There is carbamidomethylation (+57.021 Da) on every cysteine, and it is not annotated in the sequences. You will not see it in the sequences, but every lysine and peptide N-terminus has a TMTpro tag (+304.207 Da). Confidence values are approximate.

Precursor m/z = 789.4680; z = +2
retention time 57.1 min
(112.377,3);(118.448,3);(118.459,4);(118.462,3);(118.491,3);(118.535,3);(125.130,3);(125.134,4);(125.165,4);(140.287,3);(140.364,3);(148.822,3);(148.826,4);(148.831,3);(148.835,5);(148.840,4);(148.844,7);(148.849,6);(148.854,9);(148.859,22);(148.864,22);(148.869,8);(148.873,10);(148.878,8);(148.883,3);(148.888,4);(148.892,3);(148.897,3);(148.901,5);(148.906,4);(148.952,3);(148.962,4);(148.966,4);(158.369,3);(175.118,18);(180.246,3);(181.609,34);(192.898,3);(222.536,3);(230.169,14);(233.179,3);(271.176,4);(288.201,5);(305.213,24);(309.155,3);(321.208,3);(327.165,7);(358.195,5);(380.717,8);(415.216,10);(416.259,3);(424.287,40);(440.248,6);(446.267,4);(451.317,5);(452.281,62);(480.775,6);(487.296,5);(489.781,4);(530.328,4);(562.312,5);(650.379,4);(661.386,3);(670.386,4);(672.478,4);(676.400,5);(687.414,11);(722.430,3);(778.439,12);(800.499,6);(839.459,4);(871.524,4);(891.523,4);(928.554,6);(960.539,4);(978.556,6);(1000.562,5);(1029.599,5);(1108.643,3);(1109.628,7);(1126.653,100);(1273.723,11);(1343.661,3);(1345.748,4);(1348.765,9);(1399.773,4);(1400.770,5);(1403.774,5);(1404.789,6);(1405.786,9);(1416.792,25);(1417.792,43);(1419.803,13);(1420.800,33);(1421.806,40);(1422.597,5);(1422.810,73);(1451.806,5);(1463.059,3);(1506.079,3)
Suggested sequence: FPTQISLAQLR
Confidence: 99%
Could also be: n/a
Bond coverage: 10 of 10 | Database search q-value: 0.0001 | Taxon: Homo sapiens | Stretches of unproven order: none
Fragment ions:
| m/z | ion |
|---|---|
| 1126.65 | y10 |
| 452.28 | b1 |
| 424.29 | a1 |
| 305.21 | whole tag |
| 175.12 | y1 |
| 778.44 | b4 |
| 687.41 | y6 |
| 327.17 | internal PTQ |
| 1109.63 | y10-NH3 |
| 928.55 | y8 |
| 978.56 | b6 |
| 800.50 | y7 |
| 440.25 | internal PTQI |
| 288.20 | y2 |
| 1029.60 | y9 |
| 487.30 | y4 |
| 271.18 | y2-NH3 |
| 960.54 | b6-H2O |
| 650.38 | b3 |
| 670.39 | y6-NH3 |
| 891.52 | b5 |
| 1108.64 | y10-H2O |
| 416.26 | y3 |
| 309.16 | internal PTQ-H2O |

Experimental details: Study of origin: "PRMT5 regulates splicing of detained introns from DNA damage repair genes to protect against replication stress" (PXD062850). Sample origin: Homo sapiens. Conditions of this sample: material: Merkel cell carcinoma cells. For digestion, trypsin was used. Acquired on Orbitrap Eclipse with HCD.